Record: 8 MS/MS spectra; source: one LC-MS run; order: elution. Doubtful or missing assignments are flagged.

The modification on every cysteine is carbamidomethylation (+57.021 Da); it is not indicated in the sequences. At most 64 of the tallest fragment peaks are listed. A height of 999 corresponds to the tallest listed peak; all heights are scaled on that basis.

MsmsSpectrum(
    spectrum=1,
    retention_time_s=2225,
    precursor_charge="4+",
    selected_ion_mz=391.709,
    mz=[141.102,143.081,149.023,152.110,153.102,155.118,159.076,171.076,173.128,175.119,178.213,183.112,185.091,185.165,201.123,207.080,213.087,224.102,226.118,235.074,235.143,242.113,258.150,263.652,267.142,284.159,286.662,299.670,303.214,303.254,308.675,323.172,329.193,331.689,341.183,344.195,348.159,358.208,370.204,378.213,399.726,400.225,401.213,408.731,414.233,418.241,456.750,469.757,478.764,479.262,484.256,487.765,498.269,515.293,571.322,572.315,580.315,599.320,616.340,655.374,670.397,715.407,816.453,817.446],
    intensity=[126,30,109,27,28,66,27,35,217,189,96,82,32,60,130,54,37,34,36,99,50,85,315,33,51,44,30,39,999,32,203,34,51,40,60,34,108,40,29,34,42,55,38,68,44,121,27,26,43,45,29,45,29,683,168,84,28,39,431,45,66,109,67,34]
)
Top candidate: M(+15.99)SLK(+114.04)GTTVTPDKR - 0.99
Elemental formula: C64H114N20O23S
Explained peaks: 303.21 = y2, 515.29 = y4, 616.34 = y5, 258.15 = y4++, 173.13 = int. SL-CO, 308.68 = y5++, 175.12 = y1, 201.12 = int. SL, 418.24 = y3, 715.41 = y6, 348.16 = b3, 235.07 = b2, 183.11 = int. SL-H2O, 408.73 = y7++, 816.45 = y7, 341.18 = int. PDK, 400.23 = y3-H2O, 207.08 = a2, 487.77 = y9++, 479.26 = y9-H2O++ iso1, 284.16 = b3-CH4SO, 478.76 = y9-H2O++, 399.73 = y7-H2O++, 358.21 = y6++, 599.32 = y5-NH3, 299.67 = y5-H2O++, 401.21 = y3-NH3, 213.09 = int. PD, 171.08 = b2-CH4SO, 185.09 = int. PD-CO, 498.27 = y4-NH3, 152.11 = y2++, 159.08 = int. GT

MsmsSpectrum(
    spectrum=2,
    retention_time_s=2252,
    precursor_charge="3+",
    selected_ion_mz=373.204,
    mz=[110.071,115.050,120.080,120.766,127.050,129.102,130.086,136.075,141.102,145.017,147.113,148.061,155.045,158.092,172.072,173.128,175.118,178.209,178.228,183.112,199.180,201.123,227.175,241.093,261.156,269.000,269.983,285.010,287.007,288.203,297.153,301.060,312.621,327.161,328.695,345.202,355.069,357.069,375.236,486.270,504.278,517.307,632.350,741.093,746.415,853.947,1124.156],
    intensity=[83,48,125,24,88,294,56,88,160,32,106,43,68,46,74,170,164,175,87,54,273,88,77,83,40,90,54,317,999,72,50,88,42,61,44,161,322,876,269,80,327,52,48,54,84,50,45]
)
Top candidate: GNSIK(+114.04)ESIR - 0.99
Elemental formula: C45H80N16O17
Explained peaks: 504.28 = y4, 375.24 = y3, 175.12 = y1, 746.42 = y5, 241.09 = b3-H2O, 486.27 = y4-H2O, 172.07 = b2, 288.20 = y2, 155.05 = b2-NH3, 158.09 = y1-NH3

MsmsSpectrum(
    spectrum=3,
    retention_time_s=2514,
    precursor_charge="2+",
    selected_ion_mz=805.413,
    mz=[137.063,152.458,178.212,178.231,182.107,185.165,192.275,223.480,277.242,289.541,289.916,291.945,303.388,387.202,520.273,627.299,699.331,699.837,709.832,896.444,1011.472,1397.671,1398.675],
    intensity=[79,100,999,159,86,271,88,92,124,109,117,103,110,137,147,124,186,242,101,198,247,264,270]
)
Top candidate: IVSGK(+114.04)DYNVTANSK - 0.90
Elemental formula: C68H112N20O25
Explained peaks: 185.17 = a2, 1398.68 = y12 iso1, 1397.67 = y12, 1011.47 = y9, 699.84 = y12++ iso1, 896.44 = y8, 699.33 = y12++, 520.27 = y5, 627.30 = y10++

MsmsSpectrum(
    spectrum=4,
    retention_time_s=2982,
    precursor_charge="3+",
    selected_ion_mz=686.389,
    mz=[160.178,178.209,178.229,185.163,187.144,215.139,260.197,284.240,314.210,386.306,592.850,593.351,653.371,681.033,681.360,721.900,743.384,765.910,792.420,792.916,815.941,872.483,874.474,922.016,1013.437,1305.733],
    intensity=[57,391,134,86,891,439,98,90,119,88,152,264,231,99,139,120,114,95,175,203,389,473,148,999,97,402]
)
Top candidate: TIVITSHPGQIVK(+114.04)HGDIK - 0.75; or TIVITSHPGQIVKHGDIK(+114.04) - 0.15
Localization is not certain.
Explained peaks (first sequence): 922.02 = y16++, 187.14 = a2, 872.48 = y15++, 215.14 = b2, 1305.73 = y11, 815.94 = y14++, 653.37 = y11++, 721.90 = y12++, 314.21 = b3, 260.20 = y2

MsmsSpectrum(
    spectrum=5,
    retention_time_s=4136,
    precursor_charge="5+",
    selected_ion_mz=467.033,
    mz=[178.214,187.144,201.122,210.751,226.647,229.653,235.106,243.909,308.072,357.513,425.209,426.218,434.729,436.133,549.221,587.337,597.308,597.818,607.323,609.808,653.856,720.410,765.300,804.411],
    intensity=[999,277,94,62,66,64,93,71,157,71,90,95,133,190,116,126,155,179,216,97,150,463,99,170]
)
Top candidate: CM(+15.99)QLTDFILK(+114.04)FPHSAHQK - 0.90
Elemental formula: C103H159N29O29S2
Explained peaks: 436.13 = b3, 804.41 = y7, 308.07 = b2, 597.31 = y9++, 653.86 = y10++, 549.22 = b4, 765.30 = b6

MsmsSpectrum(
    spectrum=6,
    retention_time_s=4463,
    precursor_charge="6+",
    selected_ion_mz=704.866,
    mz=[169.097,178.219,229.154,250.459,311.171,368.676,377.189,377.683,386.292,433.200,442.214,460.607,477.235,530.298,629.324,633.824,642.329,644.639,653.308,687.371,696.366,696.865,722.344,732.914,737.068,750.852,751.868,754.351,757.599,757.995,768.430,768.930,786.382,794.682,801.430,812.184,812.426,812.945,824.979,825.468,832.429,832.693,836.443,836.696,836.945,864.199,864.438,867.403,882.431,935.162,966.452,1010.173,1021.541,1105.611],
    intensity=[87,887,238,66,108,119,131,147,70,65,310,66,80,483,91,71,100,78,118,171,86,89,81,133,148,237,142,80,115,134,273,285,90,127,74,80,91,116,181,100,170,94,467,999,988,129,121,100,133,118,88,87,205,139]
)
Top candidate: MPNVPNTQPAIMKPTEEHPAYTQIAKEHALAQAELLK(+114.04) - 0.40; or MPNVPNTQPAIMKPTEEHPAYTQIAK(+114.04)EHALAQAELLK - 0.20; or something else - 0.40
Localization is not certain.
Explained peaks (first sequence): 442.21 = b4, 768.93 = y13++ iso1, 768.43 = y13++, 824.98 = y14++, 737.07 = y19+++, 751.87 = b14-NH3++, 882.43 = b8, 732.91 = y12++, 653.31 = b6, 754.35 = b7

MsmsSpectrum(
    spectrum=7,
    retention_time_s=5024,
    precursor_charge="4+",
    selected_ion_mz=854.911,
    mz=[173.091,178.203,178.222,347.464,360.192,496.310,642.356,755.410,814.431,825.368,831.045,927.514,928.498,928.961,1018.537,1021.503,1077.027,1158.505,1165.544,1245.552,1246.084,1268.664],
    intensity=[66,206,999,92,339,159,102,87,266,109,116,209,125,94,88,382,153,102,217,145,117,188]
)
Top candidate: TALKEDGVLCCQGECQWLHLDLIK(+114.04)EMR - 0.90
Elemental formula: C144H234N42O46S4
Explained peaks: 1021.50 = y15++, 814.43 = b8, 1165.54 = y17++, 927.51 = b9, 1268.66 = y9, 1077.03 = y16-NH3++, 1245.55 = y18++, 1018.54 = y7, 173.09 = b2

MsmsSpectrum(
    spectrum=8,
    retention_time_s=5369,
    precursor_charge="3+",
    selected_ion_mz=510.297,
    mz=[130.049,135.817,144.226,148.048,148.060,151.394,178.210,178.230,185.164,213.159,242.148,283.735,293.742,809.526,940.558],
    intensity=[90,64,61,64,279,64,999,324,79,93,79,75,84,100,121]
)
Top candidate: VLK(+114.04)QLLMLQSLE - 0.90
Elemental formula: C68H121N17O20S
Explained peaks: 148.06 = y1, 940.56 = b7, 809.53 = b6, 213.16 = b2, 130.05 = y1-H2O, 185.16 = a2

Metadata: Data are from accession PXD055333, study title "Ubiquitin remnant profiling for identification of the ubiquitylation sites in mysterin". The sample derives from Homo sapiens. Experimental condition: strain: HEK293T; material: cells; genotype: mysterin wild type overexpression; extract: K-ε-GG ubiquitin remnant peptide enrichment. The proteins underwent trypsin digestion. Fragmentation was carried out by HCD, with Orbitrap Fusion Lumos as the instrument.